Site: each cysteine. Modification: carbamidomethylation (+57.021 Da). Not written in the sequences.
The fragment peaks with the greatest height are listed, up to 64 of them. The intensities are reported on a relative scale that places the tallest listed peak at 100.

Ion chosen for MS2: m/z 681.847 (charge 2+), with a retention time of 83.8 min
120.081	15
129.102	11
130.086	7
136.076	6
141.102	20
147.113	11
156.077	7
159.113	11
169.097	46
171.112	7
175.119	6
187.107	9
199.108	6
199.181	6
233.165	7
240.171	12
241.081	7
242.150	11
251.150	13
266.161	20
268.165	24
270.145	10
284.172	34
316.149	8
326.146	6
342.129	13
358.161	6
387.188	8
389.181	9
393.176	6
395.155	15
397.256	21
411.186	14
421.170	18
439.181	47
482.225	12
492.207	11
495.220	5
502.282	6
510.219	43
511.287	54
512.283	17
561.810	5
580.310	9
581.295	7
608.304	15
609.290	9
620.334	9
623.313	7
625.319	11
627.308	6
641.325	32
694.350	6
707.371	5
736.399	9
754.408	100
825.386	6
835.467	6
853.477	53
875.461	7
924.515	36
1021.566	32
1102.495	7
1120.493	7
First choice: (-17.03)-QETPAVLEDLHK
Estimated probability: 99%
PTMs: cyclisation to pyroglutamate on the N-terminus
Chemical formula: C60H95N15O21
Monoisotopic mass: 1361.6827 Da
Matched intensity: 78%
Bond coverage: 10 of 11
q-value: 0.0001
Protein's organism: Homo sapiens
Measured neutral mass: 1361.679 Da
Stretches of unproven order: Q1-E2
Annotation:
y_1 147.113
y_2 284.172
y_3 397.256
y_4 512.283
y_5 641.325
y_6 754.408
y_7 853.477
y_8 924.515
y_9 1021.566
y_9^2+ 511.287
y_10^2+ 561.810
b_2 241.081
b_3 342.129
b_4 439.181
b_5 510.219
b_6 609.290
y_1-H2O 129.102
y_1-NH3 130.086
y_2-H2O 266.161
y_5-H2O 623.313
y_6-H2O 736.399
y_7-H2O 835.467
y_9-H2O^2+ 502.282
b_4-H2O 421.170
b_5-H2O 492.207
a_4 411.186
a_5 482.225
a_6 581.295
int PA-CO 141.102
int PA 169.097
int AV 171.112
int TP 199.108
int LH 251.150
int PAV 268.165
int TPA 270.145
int LED 358.161
int EDLH 495.220
int PAVLED 625.319

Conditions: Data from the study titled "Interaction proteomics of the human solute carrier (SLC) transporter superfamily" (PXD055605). Sample: Homo sapiens. The sample: strain: HEK 293 Jump In T-REx; material: cells; genotype: overexpression of strep-HA-tagged SLC15A3; treatment: doxycycline induction; dose: 1 µg/mL doxycycline; time: 24 h induction; medium: high-glucose DMEM with 10% FBS; extract: StrepTactin affinity purification. Peptides were produced with trypsin as the protease. Which instrument and fragmentation? Q Exactive and HCD.